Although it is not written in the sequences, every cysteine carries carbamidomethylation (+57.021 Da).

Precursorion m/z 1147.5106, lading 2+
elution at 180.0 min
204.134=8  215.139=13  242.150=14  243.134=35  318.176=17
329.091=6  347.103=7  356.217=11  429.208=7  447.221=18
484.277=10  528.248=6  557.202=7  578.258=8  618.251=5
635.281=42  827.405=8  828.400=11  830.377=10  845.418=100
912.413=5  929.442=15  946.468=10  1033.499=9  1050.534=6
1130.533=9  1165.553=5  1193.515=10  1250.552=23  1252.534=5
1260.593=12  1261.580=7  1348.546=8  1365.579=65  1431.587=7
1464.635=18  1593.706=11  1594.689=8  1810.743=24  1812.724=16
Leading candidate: LELQGCEVN(deam)GCSTPLGMENGK
Reliability: 0.99
Runners-up: none found
Mods: deamidation on N9
Elemental formula: C92H152N26O36S3
Monoisotopic mass: 2293.0025 Da
Error: +1.8 ppm
Cleavages seen: 16 of 20
Protein: Coagulation factor V (F5, P12259)
Residues the ladder does not order: L1-E2, G5-C6, P14-L15, G20-K21
Assigned peaks: y8 = 845.418 | y13 = 1365.579 | y6 = 635.281 | b2 = 243.134 | y17 = 1810.743 | y12 = 1250.552 | y4 = 447.221 | y14 = 1464.635 | y3 = 318.176 | b8 = 929.442 | int(LQ) = 242.150 | a2 = 215.139 | y15 = 1593.706 | y8-17 = 828.400 | b3 = 356.217 | y9 = 946.468 | b7 = 830.377 | y11 = 1193.515 | b4 = 484.277 | y10 = 1033.499 | y5 = 578.258 | y8-18 = 827.405 | y2 = 204.134 | b12 = 1348.546 | y4-18 = 429.208 | int(GCE) = 347.103 | b13-18 = 1431.587 | int(PLGME) = 528.248 | int(GCE-18) = 329.091 | y6-17 = 618.251 | b8-17 = 912.413

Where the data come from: The sample material stems from Homo sapiens. Experimental condition: material: peripheral blood mononuclear cell nuclear extract; treatment: none (nuclear proteome); extract: nuclear extract, FASP digest; method: label-free, SAX fractionation; fraction: SAX pH 8. The proteins were cleaved with trypsin. Fragmented by HCD.